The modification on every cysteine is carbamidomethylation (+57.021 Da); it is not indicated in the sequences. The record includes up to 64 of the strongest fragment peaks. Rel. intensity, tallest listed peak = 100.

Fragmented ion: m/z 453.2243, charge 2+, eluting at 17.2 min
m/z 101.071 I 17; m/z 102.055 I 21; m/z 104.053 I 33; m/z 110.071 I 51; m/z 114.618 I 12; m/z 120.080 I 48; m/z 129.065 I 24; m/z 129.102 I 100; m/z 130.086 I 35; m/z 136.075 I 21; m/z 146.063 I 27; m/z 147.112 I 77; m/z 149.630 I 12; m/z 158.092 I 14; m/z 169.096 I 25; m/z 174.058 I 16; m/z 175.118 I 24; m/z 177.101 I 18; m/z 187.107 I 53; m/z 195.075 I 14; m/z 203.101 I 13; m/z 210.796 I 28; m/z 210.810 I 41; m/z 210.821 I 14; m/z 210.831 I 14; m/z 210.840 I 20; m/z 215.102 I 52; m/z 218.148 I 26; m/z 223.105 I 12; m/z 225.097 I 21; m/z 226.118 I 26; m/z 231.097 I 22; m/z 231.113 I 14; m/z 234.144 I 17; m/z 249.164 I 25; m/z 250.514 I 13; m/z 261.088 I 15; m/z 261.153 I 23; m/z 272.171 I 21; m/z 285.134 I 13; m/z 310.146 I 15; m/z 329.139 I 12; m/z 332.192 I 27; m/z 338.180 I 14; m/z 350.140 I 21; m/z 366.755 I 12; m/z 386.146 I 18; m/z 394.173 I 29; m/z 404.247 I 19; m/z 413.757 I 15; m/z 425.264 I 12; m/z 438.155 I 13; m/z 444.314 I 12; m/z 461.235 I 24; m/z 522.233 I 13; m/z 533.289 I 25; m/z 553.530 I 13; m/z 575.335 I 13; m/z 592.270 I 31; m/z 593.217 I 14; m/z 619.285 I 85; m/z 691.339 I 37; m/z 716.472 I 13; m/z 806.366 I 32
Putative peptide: VDVMEANK
ID confidence: very strong, 99%
Lower-ranked matches: -
Mods: none | Elemental formula: C37H64N10O14S | Error: +1.8 ppm | Cleavages seen: 7 of 7 | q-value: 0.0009 | Neutral mass: 904.434 Da | Order taken from the database: none
Peaks accounted for:
* 147.112 = y1
* 261.153 = y2
* 332.192 = y3
* 461.235 = y4
* 592.270 = y5
* 691.339 = y6
* 806.366 = y7
* 215.102 = b2
* 129.102 = y1-H2O
* 130.086 = y1-NH3
* 187.107 = a2
* 102.055 = E immonium
* 104.053 = M immonium

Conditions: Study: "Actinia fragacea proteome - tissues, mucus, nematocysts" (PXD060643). Taxonomy: Actinia fragacea. Recorded for this sample: extract: SDT buffer protein extract, trypsin digest. Digest: trypsin. Tandem mass spectra were obtained on Q Exactive HF.